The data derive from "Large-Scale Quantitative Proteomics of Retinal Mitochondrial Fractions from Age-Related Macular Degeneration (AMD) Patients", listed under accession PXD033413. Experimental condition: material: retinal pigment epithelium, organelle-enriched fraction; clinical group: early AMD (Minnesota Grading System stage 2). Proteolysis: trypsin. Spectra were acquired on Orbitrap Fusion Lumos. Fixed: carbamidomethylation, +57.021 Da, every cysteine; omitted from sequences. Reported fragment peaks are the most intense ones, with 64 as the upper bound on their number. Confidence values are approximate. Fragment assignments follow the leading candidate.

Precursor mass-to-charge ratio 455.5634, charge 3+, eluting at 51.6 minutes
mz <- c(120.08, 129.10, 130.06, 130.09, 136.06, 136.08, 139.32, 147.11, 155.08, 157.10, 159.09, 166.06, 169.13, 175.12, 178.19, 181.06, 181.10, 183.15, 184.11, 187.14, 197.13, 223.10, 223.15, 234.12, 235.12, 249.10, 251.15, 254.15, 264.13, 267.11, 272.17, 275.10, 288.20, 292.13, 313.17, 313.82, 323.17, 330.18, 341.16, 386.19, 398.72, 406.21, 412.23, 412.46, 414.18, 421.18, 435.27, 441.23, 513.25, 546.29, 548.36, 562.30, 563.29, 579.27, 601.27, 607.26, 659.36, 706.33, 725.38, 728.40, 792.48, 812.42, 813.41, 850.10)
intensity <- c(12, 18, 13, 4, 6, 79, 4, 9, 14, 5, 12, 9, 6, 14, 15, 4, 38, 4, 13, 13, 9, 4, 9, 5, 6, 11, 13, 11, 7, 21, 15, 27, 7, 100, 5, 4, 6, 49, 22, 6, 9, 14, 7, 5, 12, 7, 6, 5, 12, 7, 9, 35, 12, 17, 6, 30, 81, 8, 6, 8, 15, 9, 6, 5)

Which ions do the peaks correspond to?
- 147.11: y1 +K
- 406.21: y3 +CV
- 562.30: y5 +GV
- 659.36: y6 +P
- 330.18: y6^2+
- 267.11: b2 +EH
- 421.18: b4 +PG
- 607.26: b5 +W
- 706.33: b6 +V
- 129.10: y1-H2O
- 130.09: y1-NH3
- 249.10: b2-H2O
- 579.27: a5
- 254.15: internal-VPG
- 341.16: internal-PGW
- 414.18: internal-PGVC
- 513.25: internal-PGVCV
- 159.09: immonium W

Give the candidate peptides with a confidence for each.
EHPGWVPGVCVK (prob. 0.99)

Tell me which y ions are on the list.
y1, y3, y5 and y6.